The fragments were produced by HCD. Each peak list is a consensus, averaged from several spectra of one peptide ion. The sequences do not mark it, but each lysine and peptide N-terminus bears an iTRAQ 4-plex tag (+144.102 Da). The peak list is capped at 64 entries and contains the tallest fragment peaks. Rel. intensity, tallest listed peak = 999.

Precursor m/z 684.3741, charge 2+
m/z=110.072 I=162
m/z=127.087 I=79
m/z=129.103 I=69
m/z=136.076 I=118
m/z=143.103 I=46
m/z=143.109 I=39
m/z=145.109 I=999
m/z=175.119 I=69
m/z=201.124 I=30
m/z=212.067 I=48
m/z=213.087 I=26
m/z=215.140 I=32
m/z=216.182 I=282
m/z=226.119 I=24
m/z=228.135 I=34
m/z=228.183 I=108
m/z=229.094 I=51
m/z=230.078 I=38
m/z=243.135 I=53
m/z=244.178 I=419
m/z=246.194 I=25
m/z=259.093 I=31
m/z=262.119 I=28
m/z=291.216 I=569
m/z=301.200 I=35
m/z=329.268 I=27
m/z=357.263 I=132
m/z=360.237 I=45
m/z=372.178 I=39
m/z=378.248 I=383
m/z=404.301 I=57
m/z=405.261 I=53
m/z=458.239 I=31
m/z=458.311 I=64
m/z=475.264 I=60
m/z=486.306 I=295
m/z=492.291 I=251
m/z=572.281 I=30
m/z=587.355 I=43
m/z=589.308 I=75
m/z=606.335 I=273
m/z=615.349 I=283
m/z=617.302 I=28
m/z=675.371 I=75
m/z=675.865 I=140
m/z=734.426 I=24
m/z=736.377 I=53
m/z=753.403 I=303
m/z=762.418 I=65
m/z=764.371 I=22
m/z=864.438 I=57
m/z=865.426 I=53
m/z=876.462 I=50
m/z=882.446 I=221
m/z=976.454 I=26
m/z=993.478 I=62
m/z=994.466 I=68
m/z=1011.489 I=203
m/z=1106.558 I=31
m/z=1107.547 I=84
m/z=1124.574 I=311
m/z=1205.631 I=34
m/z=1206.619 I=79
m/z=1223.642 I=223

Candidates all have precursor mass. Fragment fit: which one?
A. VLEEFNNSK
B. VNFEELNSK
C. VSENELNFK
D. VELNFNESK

Candidate A. The matched b and y ions number 14 for A, 7 for B, 3 for C and 6 for D.

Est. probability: 99%
Ions assigned: 145.109 [whole tag], 215.140 [int(LE-CO)], 216.182 [a1], 229.094 [int(NN)], 243.135 [int(LE)], 244.178 [b1], 259.093 [int(EE)], 262.119 [int(FN)], 291.216 [y1], 329.268 [a2], 357.263 [b2], 360.237 [y2-H2O], 372.178 [int(LEE)], 378.248 [y2], 458.311 [a3], 475.264 [y3-NH3], 486.306 [b3], 492.291 [y3], 587.355 [a4], 589.308 [y4-NH3], 606.335 [y4], 615.349 [b4], 675.371 [precursor-H2O^2], 675.865 [precursor-NH3^2], 734.426 [a5], 736.377 [y5-NH3], 753.403 [y5], 762.418 [b5], 864.438 [y6-H2O], 865.426 [y6-NH3], 876.462 [b6], 882.446 [y6], 993.478 [y7-H2O], 994.466 [y7-NH3], 1011.489 [y7], 1106.558 [y8-H2O], 1107.547 [y8-NH3], 1124.574 [y8]